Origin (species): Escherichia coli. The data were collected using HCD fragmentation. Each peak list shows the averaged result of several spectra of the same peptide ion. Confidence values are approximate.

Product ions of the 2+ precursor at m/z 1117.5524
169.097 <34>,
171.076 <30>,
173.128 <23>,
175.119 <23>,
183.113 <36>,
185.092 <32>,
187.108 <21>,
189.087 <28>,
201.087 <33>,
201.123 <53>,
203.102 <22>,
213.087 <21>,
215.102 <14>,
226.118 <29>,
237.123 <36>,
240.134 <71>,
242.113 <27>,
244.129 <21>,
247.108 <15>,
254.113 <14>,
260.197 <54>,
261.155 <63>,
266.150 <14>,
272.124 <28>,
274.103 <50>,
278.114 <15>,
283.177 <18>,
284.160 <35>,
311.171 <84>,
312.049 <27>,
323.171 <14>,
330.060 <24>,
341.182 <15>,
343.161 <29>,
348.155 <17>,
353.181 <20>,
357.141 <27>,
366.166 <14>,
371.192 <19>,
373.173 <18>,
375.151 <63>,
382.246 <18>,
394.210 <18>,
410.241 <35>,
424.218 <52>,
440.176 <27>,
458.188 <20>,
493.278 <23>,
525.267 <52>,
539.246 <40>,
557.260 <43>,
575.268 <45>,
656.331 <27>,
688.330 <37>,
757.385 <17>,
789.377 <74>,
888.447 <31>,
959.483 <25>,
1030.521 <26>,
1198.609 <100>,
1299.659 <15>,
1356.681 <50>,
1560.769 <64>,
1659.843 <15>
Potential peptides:
1. VTTSADVGFGTPAAAVTYTYNK: 99%
Molecular formula: C100H152N24O34
Bonds covered: 14 of 21
Residues whose order the peaks leave open: V1-T2, T3-D6, G8-F9, P12-A13, N21-K22
Annotated peaks:
ion	m/z
y2	261.155
y3	424.218
y4	525.267
y5	688.330
y6	789.377
y7	888.447
y8	959.483
y9	1030.521
y11	1198.609
y12	1299.659
y13	1356.681
y15	1560.769
y16	1659.843
b2	201.123
b6	575.268
y2-17	244.129
b2-18	183.113
b3-18	284.160
b4-18	371.192
b6-18	557.260
b7-18	656.331
a2	173.128
internal PA	169.097
internal TS-18	171.076
internal TT-18	185.092
internal DV-28	187.108
internal TS	189.087
internal TT	203.102
internal DV	215.102
internal PAA	240.134
internal DVG	272.124
internal SAD	274.103
internal YN	278.114
internal PAAA	311.171
internal TPAA	341.182
internal ADVG	343.161
internal TYT-18	348.155
internal TYT	366.166
internal SADV	373.173
internal TSAD	375.151
internal PAAAV	410.241